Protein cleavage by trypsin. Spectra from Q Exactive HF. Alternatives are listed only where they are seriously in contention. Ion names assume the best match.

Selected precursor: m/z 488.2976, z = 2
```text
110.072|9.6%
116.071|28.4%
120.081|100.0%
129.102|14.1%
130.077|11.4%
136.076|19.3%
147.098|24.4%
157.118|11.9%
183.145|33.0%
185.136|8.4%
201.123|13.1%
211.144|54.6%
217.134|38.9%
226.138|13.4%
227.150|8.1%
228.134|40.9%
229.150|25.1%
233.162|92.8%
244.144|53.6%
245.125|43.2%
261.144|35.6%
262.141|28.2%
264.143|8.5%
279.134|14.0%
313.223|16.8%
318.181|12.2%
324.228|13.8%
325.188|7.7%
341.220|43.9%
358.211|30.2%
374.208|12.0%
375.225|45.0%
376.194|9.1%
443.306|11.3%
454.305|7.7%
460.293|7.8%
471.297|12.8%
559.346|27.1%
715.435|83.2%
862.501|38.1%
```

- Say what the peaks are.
  imm. F: 120.08
a2: 233.16
y7: 715.44
y3: 375.23
int(GVAI): 341.22
int(GVA): 228.13
y8: 862.50
y2: 262.14
y5: 559.35
y1-H2O: 129.10
b3: 318.18

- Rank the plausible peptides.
  * IFGVAIIDK | 0.99

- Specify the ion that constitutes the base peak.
  The signal at m/z 120.081 corresponds to imm. F, namely the immonium ion of phenylalanine.